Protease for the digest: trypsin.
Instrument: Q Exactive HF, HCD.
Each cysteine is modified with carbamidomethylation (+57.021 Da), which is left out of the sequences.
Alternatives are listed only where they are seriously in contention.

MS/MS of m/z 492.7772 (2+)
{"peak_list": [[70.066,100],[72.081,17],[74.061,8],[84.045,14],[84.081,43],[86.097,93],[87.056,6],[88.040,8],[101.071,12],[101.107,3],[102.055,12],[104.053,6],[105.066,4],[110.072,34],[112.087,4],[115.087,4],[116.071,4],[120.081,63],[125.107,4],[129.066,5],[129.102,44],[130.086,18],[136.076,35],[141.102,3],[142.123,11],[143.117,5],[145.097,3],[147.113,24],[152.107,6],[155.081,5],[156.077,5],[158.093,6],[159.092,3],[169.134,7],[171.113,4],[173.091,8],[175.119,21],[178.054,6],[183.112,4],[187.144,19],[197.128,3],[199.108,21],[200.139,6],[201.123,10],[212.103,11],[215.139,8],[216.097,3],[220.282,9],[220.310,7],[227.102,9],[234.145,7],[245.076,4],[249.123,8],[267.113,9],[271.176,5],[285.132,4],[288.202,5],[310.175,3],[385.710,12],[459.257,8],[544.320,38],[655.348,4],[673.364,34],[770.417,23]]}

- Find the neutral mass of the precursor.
  A neutral mass of 983.540 Da follows from (m/z − 1.00728) × 2.

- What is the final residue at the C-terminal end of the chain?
  Residue: arginine (R).

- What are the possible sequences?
  1) LTPEGAQIR 99%

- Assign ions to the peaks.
  175.119 -> y(1), 288.202 -> y(2), 544.320 -> y(5), 673.364 -> y(6), 770.417 -> y(7), 385.710 -> y(7)^2, 215.139 -> b(2), 158.093 -> y(1)-NH3, 271.176 -> y(2)-NH3, 655.348 -> y(6)-H2O, 197.128 -> b(2)-H2O, 187.144 -> a(2), 70.066 -> immonium P, 74.061 -> immonium T, 84.045 -> immonium E-H2O, 86.097 -> immonium L/I, 101.071 -> immonium Q, 102.055 -> immonium E, 112.087 -> immonium R-NH3

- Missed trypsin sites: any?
  There are none.

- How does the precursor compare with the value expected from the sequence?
  With a calculated m/z of 492.7773, the error comes to -0.1 ppm.

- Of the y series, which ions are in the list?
  y1, y2, y5, y6 and y7.